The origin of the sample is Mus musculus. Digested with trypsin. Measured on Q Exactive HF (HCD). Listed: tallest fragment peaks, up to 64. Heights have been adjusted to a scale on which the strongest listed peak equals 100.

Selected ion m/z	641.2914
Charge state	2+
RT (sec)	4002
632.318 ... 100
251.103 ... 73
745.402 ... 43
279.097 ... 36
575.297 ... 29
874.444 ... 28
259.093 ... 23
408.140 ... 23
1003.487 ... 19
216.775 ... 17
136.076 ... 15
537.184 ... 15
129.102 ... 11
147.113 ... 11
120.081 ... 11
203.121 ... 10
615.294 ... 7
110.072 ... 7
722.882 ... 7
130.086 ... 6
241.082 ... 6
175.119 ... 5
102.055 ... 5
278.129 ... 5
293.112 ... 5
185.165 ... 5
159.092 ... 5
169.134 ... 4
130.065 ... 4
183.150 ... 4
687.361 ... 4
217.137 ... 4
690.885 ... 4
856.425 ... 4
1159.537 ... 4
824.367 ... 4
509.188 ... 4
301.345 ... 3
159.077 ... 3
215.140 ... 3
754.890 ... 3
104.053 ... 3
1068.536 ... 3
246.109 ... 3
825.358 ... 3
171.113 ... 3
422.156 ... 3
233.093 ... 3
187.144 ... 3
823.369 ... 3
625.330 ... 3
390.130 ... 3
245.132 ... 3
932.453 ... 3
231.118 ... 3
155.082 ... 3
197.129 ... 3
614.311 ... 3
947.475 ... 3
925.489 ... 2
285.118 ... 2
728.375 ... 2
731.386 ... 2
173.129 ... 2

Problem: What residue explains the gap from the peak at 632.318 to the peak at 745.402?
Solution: The residue matching the gap of 113.084 is leucine or isoleucine (L/I), residue mass 113.084.

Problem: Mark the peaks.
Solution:
y(1) +R: 175.119
y(2) +C: 278.129
y(5) +PSI: 575.297
y(6) +G: 632.318
y(7) +I: 745.402
y(8) +E: 874.444
y(9) +E: 1003.487
b(2) +DY: 279.097
b(3) +E: 408.140
b(4) +E: 537.184
y(6)-H2O: 614.311
y(6)-NH3: 615.294
y(7)-NH3: 728.375
b(3)-H2O: 390.130
a(2): 251.103
a(4): 509.188
GP internal: 155.082
IG internal: 171.113
EE-H2O internal: 241.082
EE internal: 259.093
YE internal: 293.112
YEE internal: 422.156
Imm-E: 102.055
Imm-Y: 136.076

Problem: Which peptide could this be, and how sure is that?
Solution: DYEEIGPSICR
Chance of being right: 0.99
Other contenders: none